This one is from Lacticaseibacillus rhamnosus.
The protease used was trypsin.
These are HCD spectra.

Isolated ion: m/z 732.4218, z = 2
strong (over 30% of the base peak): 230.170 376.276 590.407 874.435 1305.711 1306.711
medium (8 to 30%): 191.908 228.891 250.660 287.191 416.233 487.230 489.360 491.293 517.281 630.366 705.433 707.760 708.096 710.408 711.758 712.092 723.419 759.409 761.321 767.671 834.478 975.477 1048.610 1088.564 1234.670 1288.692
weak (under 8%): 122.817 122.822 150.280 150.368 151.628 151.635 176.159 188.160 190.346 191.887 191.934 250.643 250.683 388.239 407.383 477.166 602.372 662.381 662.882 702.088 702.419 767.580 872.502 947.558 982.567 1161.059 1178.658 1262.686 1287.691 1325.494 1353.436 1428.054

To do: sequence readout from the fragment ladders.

A neutral mass of 1462.829 Da follows from the precursor at m/z 732.4218 with charge 2+.

In the y series, reading runs from the C-terminus and begins at water plus a proton (19.018):
y1 376.276: +357.258 = K(+229.16)
y2 489.360: +113.084 = L/I
y3 590.407: +101.047 = T
y4 705.433: +115.026 = D
y5 834.478: +129.045 = E
y6 947.558: +113.080 = L/I
y7 1048.610: +101.052 = T
From the last y ion to the intact peptide (MH+): 415.23 = a gap that could be W, or A + D, or E + G, after taking off the terminal +229.16

The b ladder begins at 1.007 (a proton) and is read from the N-terminus:
b1 287.191: +286.184 = G with the terminal +229.16
b2 416.233: +129.042 = E
b3 517.281: +101.048 = T
b4 630.366: +113.085 = L/I
b5 759.409: +129.043 = E
b6 874.435: +115.026 = D
b7 975.477: +101.042 = T
b8 1088.564: +113.087 = L/I
Last b ion to whole peptide (MH+, less water): 357.26 = K(+229.16)

Peptide match (+229.16)-GETLEDTIK(+229.16); calc. mass 1462.828 Da. The mass differences alone cannot distinguish L from I.

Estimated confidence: firm
Peaks accounted for: 874.435 (b(6)); 230.170 (cleaved tag); 590.407 (y(3)); 376.276 (y(1)); 416.233 (b(2)); 975.477 (b(7)); 723.419 (prec-H2O^2); 759.409 (b(5)); 489.360 (y(2)); 630.366 (b(4)); 834.478 (y(5)); 517.281 (b(3)); 1048.610 (y(7)); 705.433 (y(4)); 1088.564 (b(8)); 287.191 (b(1)); 947.558 (y(6)); 388.239 (a(2)); 602.372 (a(4))